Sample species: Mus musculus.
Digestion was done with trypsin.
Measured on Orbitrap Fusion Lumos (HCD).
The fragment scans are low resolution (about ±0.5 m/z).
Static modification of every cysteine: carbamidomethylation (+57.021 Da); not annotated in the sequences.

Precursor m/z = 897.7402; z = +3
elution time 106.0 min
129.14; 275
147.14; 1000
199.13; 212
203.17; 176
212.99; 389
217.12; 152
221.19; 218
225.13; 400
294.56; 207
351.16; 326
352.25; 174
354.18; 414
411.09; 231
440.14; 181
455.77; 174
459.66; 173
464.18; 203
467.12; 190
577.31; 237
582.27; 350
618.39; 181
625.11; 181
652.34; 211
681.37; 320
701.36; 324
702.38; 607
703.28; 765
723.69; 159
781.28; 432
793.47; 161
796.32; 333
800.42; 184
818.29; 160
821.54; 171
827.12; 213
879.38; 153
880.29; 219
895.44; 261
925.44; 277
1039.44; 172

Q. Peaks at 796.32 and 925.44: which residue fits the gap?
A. gap=129.12; residue=glutamate (E); residue mass=129.04

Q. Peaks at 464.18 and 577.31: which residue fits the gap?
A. The gap is 113.13, which matches leucine or isoleucine (L/I), residue mass 113.08.

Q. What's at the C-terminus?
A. K, that is, lysine.

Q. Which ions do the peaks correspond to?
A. 147.14 -> y1, 351.16 -> y3, 464.18 -> y4, 577.31 -> y5, 781.28 -> y7, 895.44 -> y8, 827.12 -> y15 2+, 225.13 -> b2, 354.18 -> b3, 467.12 -> b4, 582.27 -> b5, 681.37 -> b6, 796.32 -> b7, 925.44 -> b8, 1039.44 -> b9, 129.14 -> y1-H2O

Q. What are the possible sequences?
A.
- SHELDVDENPDSEVDDNGFLLGFK	99%

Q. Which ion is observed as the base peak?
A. What appears at m/z 147.14 is y1, namely the last residue (K), charge 1+.